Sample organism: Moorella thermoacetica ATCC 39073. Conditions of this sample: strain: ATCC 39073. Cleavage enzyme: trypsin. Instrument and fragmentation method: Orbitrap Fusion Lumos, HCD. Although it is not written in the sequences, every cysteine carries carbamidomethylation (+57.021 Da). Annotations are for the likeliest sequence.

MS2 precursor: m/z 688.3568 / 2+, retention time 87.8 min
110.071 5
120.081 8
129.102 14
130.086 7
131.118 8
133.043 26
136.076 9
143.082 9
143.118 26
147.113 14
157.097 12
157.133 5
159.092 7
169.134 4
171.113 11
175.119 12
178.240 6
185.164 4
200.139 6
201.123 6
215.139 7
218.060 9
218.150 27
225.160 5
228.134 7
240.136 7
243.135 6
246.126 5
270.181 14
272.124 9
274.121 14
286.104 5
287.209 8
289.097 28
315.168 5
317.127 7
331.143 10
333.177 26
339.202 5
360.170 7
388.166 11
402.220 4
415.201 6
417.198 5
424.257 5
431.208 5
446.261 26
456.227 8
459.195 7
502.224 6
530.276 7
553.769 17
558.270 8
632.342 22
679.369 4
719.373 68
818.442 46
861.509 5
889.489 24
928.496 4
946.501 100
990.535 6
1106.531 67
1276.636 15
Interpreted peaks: 147.11 is y1+ +K, 218.15 is y2+ +A, 333.18 is y3+ +D, 446.26 is y4+ +L, 632.34 is y5+ +W, 719.37 is y6+ +S, 818.44 is y7+ +V, 946.50 is y9+ +GA, 1106.53 is y10+ +C, 553.77 is y10++, 1276.64 is y12+ +GL, 157.10 is b2+ +VG, 270.18 is b3+ +L, 558.27 is b6+ +CGA, 130.09 is y1-NH3+, 200.14 is y2-H2O+, 201.12 is y2-NH3+, 315.17 is y3-H2O+, 928.50 is y9-H2O+, 129.10 is a2+, 530.28 is a6+, 143.12 is int GL-CO, 171.11 is int GL, 218.06 is int CG, 228.13 is int GAV, 246.13 is int LC-CO, 274.12 is int LC, 289.10 is int CGA, 331.14 is int GLC, 388.17 is int GLCG, 415.20 is int WLD, 133.04 is Imm-C(cam), 159.09 is Imm-W
Candidates, best first:
  VGLCGAVSWLDAK (confident, 99%)
PTMs: only the fixed ones | Chemical formula: C61H98N16O18S | Calculated mass: 1374.6966 Da | Mass error: +1.8 ppm | Explained intensity: 76% | Cleavages seen: 11 of 12 | Order taken from the database: G5-A6